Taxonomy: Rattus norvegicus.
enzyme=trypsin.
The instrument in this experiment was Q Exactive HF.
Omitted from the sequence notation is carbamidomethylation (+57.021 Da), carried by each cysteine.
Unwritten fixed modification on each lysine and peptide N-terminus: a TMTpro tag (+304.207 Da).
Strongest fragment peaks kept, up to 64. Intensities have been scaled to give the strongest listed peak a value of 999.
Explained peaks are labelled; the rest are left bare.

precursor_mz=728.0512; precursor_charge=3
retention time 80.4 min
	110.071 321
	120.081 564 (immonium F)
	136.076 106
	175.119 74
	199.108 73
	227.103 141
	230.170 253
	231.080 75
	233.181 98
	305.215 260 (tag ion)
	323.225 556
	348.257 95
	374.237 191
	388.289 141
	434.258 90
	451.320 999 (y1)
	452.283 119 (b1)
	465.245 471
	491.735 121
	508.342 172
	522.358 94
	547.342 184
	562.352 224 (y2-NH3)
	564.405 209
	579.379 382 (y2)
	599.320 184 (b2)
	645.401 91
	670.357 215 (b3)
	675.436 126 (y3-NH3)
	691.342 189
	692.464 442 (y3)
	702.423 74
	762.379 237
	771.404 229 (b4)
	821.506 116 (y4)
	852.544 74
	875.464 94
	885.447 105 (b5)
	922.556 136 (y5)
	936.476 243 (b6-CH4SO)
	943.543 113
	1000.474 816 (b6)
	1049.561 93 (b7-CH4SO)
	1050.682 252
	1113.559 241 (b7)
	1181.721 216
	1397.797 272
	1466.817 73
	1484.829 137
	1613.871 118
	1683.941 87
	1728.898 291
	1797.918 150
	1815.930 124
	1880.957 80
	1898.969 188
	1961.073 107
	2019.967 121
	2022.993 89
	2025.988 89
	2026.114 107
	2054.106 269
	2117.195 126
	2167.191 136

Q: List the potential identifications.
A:
1. FM(+15.99)ATNDLM(+15.99)TELQK - 99%

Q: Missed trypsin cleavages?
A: Zero.